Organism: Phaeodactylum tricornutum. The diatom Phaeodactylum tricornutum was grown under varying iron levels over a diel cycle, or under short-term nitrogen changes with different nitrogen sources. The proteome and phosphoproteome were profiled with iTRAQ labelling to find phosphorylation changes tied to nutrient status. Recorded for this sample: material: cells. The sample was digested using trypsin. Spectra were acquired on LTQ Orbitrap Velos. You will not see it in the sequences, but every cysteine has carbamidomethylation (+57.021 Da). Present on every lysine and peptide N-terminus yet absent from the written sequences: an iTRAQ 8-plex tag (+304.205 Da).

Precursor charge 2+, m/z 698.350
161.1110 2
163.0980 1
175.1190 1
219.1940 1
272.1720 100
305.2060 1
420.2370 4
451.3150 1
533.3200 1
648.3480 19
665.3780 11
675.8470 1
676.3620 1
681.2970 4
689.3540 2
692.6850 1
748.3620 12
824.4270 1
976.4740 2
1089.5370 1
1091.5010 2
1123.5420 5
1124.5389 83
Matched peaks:
y2	272.1720
b7	1124.5389
b3	648.3480
y6	748.3620
b1	420.2370
prec-H2O 2+	689.3540
y8	976.4740
b2	533.3200
y1	175.1190
Candidate sequences:
* DLDPTYDPR, fairly confident
Modified residues: only the fixed ones; Molecular formula: C54[13C]7H94N15[15N]O21; Cleavages seen: 5 of 8; Protein match: Exportin-1 (PTTT1_LOCUS33300, A0A8J9X6S1); Location: 271-279; Measured neutral mass: 1394.685 Da